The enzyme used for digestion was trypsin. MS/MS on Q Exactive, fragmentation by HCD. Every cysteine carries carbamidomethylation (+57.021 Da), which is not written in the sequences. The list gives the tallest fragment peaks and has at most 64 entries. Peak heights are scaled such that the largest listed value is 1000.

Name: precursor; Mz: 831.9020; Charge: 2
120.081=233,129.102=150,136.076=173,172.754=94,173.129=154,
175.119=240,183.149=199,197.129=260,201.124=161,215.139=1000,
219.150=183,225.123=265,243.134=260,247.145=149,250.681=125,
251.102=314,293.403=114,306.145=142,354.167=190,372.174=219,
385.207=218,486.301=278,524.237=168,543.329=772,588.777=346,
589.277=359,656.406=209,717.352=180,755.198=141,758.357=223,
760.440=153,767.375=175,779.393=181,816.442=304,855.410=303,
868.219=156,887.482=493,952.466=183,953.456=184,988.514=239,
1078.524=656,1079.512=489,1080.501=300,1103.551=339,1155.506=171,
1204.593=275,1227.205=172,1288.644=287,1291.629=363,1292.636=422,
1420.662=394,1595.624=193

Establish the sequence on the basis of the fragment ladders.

With a charge of 2+, the precursor at m/z 831.9020 amounts to 1661.789 Da as a neutral molecule.

Series: y; read from: C-terminus; start: water plus a proton (19.018):
y1 175.119: +156.101 = R
y? 486.301: +311.182 = an unassigned stretch
y? 543.329: +57.028 = G
y? 656.406: +113.077 = L/I
y? 816.442: +160.036 = C(+57.02)
y? 887.482: +71.040 = A
y? 988.514: +101.032 = T
y? 1103.551: +115.037 = D
y? 1204.593: +101.042 = T
y? 1291.629: +87.036 = S
y? 1420.662: +129.033 = E
From: last y ion; to: whole peptide (MH+); difference: 242.13 = tentatively E + L/I, or K + N, order unknown

b series read N-terminus first; origin at a proton (1.007):
b2 243.134: +242.127 = tentatively E + L/I, or K + N, order unknown
b3 372.174: +129.040 = E

Together the steps give <242.127>ESTDTACLG<311.182>R, with each open stretch written as its mass. I and L are not distinguished.

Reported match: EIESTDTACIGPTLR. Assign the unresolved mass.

242.127 = EI (calculated 242.127)
311.182 = PTL (calculated 311.185)
Peptide mass: 1661.793 Da (calculated).

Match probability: 0.99
Marked peaks:
y1 175.119
a2 215.139
b2-H2O 225.123
b2 243.134
b3-H2O 354.167
b3 372.174
y4 486.301
y5 543.329
y6 656.406
y14++ 767.375
y7 816.442
y8 887.482
y9 988.514
y10 1103.551
y11 1204.593
y12 1291.629
y12 iso1 1292.636
y13 1420.662